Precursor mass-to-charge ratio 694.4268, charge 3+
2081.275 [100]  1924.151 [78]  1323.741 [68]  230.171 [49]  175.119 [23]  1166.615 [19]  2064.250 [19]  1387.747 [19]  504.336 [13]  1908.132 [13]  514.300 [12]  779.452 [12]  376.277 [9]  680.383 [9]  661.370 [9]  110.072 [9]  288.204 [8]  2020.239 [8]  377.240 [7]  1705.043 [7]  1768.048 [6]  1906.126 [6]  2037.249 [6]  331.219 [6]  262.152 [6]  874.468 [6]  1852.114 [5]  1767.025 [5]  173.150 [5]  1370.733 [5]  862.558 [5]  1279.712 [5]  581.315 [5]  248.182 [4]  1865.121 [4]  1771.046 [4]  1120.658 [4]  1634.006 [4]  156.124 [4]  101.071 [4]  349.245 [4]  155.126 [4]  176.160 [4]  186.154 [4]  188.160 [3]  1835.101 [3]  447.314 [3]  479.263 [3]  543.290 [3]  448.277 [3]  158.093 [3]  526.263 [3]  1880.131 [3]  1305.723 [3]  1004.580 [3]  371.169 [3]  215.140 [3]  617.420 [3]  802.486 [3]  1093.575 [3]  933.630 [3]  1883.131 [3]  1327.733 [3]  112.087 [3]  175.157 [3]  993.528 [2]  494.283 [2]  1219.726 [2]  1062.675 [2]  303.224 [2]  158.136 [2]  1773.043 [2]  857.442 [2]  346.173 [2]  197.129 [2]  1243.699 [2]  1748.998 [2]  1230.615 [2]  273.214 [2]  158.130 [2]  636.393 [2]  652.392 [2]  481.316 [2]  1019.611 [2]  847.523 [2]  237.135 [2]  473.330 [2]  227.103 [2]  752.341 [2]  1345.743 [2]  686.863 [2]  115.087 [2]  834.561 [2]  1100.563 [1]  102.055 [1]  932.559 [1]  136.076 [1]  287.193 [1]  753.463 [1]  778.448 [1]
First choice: [TMT6plex]-FAGK[TMT6plex]VTTASVK[TMT6plex]ER
Match confidence: 90%
Calculated mass: 2080.2613 Da | Mass error: -1.3 ppm | Intensity explained: 31% | Bonds covered: 7 of 12 | Precursor neutral mass: 2080.259 Da | Residues the ladder does not order: G3-K4, T7-A8, S9-E12
Ions assigned:
102.055 → Imm-E
112.087 → Imm-R-NH3
158.093 → y1-NH3
175.119 → y1
230.171 → intact tag
349.245 → a1
377.240 → b1
448.277 → b2
481.316 → b5²⁺
652.392 → b9-H2O²⁺
834.561 → a4
847.523 → y5
862.558 → b4
1019.611 → y7
1062.675 → b6
1120.658 → y8
1219.726 → y9
1634.006 → y11
1705.043 → y12
2081.275 → parent

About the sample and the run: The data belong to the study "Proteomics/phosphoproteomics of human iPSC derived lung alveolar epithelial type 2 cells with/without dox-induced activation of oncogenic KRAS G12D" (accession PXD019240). The biological material was derived from Homo sapiens. Digestion protease: trypsin. The instrument used was Q Exactive HF-X. Fragment m/z values are singly charged equivalents where a charge could be assigned, and as recorded otherwise.